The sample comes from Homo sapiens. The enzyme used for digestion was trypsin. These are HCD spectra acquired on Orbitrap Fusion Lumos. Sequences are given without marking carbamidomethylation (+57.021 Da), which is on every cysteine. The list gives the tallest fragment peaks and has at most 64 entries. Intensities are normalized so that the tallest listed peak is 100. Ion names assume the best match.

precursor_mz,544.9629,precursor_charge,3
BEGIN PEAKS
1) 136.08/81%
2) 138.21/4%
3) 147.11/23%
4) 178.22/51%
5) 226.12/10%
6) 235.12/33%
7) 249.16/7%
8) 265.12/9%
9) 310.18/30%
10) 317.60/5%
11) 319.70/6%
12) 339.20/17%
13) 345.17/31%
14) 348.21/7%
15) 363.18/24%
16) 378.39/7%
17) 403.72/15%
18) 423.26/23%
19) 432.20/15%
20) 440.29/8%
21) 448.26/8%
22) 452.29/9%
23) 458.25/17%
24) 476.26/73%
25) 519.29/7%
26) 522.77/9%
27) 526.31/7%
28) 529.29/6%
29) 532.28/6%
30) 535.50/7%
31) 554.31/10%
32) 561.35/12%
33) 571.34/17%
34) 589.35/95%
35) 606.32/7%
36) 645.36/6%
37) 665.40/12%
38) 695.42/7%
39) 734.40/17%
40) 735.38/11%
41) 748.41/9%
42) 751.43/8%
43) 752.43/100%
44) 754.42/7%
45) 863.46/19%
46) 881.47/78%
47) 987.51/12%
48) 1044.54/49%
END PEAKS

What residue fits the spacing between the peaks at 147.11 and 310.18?
It works out to 163.07, which fits tyrosine (Y) (residue mass 163.06).

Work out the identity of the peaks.
136.08 → Y immonium
147.11 → y1
226.12 → int PQ
235.12 → b2
310.18 → y2
339.20 → int PQL
345.17 → b3-18
363.18 → b3
423.26 → y3
452.29 → int PQLL
458.25 → b4-18
476.26 → b4
519.29 → int K(+114.04)LY
561.35 → a5
571.34 → b5-18
589.35 → b5
665.40 → y4
734.40 → b6-18
735.38 → b6-17
748.41 → y11^2
752.43 → y5
881.47 → y6
1044.54 → y7

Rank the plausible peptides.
{"HPQLLYESK(+114.04)LYK": "99%"}

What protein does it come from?
Casein kinase I isoform alpha (CSNK1A1, P48729), residues 54 to 65.

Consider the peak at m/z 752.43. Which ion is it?
The signal at m/z 752.43 corresponds to y5, namely the last 5 residues (SKLYK), charge 1+.